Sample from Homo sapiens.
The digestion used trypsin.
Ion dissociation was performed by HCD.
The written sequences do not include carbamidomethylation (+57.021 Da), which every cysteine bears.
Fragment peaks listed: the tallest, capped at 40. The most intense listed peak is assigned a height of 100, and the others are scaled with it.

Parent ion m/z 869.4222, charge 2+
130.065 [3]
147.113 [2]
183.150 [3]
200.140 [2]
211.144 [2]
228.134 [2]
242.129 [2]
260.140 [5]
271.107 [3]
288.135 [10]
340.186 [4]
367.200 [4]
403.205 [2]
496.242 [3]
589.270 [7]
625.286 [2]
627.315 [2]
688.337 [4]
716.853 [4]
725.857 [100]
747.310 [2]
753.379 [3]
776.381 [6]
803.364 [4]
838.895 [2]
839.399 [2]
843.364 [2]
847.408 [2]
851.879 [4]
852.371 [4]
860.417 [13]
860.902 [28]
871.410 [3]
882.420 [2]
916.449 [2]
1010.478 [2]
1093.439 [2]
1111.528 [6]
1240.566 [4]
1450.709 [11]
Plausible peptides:
* WTPLETQEKEEGYK (prob. 99%)
Modified residues: none; Error: +2.4 ppm; Share of listed intensity explained: 81%; Source protein: Polypeptide N-acetylgalactosaminyltransferase 6 (GALNT6, Q8NCL4); Residues: 125-138; Measured neutral mass: 1736.830 Da; Residues the ladder does not order: P3-L4, G12-Y13
Fragment ions: 147.113: y1; 183.150: internal PL-CO; 211.144: internal PL; 260.140: a2; 288.135: b2; 340.186: internal PLE; 367.200: y3; 496.242: y4; 625.286: y5; 627.315: b5; 716.853: y12-H2O++; 725.857: y12++; 753.379: y6; 776.381: y13++; 839.399: b7-NH3; 860.417: p-H2O++; 860.902: p-NH3++; 882.420: y7; 1010.478: y8; 1111.528: y9; 1240.566: y10; 1450.709: y12